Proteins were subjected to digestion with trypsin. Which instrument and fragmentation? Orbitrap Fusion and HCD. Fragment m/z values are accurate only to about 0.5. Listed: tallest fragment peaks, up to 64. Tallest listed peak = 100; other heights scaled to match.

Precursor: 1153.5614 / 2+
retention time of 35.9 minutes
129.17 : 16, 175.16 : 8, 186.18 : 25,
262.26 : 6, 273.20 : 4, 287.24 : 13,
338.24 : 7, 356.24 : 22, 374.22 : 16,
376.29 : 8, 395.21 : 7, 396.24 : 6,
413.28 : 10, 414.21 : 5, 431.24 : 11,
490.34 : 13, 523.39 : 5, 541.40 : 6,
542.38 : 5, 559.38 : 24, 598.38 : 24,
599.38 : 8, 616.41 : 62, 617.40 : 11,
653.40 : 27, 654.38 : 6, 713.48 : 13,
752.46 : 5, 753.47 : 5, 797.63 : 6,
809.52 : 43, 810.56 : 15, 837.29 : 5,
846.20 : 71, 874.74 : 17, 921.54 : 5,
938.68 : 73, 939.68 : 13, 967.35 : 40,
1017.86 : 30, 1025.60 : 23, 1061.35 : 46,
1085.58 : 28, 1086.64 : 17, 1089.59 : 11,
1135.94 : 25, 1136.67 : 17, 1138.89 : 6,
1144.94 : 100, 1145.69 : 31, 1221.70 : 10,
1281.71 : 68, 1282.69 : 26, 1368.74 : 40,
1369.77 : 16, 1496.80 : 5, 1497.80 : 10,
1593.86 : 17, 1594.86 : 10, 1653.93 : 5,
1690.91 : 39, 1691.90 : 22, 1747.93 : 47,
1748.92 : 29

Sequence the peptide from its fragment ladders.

Precursor at m/z 1153.5614 and 2+, hence neutral mass 2305.108 Da.

y ions: C-terminus first, starting mass water plus a proton (19.018):
y1 175.16: +156.14 = R
y2 262.26: +87.10 = S
y3 376.29: +114.03 = N
y4 490.34: +114.05 = N
y5 653.40: +163.06 = Y
y6 752.46: +99.06 = V
y7 809.52: +57.06 = G
y9 1085.58: +276.06 = a gap consistent with E + F, or E + M(+15.99), or L/I + Y
y11 1281.71: +196.13 = a gap consistent with P + V
y12 1368.74: +87.03 = S
y13 1496.80: +128.06 = K/Q
y14 1593.86: +97.06 = P
y15 1690.91: +97.05 = P
y16 1747.93: +57.02 = G
What remains between the final y ion and the whole peptide (MH+)? 558.19 = an unresolved gap

b ladder as read from the N-terminus, with a proton (1.007) as the base:
b2 186.18: +185.17 = a gap consistent with A + N, or G + K/Q
b3 273.20: +87.02 = S
b4 374.22: +101.02 = T
b5 431.24: +57.02 = G
b6 559.38: +128.14 = K/Q
b7 616.41: +57.03 = G
b8 713.48: +97.07 = P
b? 1025.60: +312.12 = maybe R + R
b? 1221.70: +196.10 = a gap consistent with P + V
b? 1497.80: +276.10 = a gap consistent with E + F, or E + M(+15.99), or L/I + Y
b? 1653.93: +156.13 = a gap consistent with R, or G + V

These steps get as far as [185.17]STG(K/Q)GPP(K/Q)S[196.10][276.10]GVYNNSR, leaving the gaps open.

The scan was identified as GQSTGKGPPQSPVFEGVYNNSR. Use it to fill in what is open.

GQ weighs 185.080, for the gap of 185.17.
PV weighs 196.121, for the gap of 196.10.
FE weighs 276.111, for the gap of 276.10.
The whole peptide comes to 2305.109 Da, against 2305.108 measured.

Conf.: confident, 99%
Explained peaks: 175.16 y1 | 186.18 b2 | 262.26 y2 | 273.20 b3 | 356.24 b4-H2O | 374.22 b4 | 376.29 y3 | 413.28 b5-H2O | 431.24 b5 | 490.34 y4 | 541.40 b6-H2O | 559.38 b6 | 598.38 b7-H2O | 616.41 b7 | 617.40 b7 iso1 | 653.40 y5 | 654.38 y5 iso1 | 713.48 b8 | 752.46 y6 | 797.63 y14^2 | 809.52 y7 | 846.20 y15^2 | 874.74 y16^2 | 967.35 y18^2 | 1017.86 y19^2 | 1025.60 b11 | 1061.35 y20^2 | 1085.58 y9 | 1086.64 y9 iso1 | 1144.94 parent-H2O^2 | 1221.70 b13 | 1281.71 y11 | 1282.69 y11 iso1 | 1368.74 y12 | 1369.77 y12 iso1 | 1496.80 y13 | 1497.80 b15 | 1593.86 y14 | 1594.86 y14 iso1 | 1653.93 b17 | 1690.91 y15 | 1691.90 y15 iso1 | 1747.93 y16 | 1748.92 y16 iso1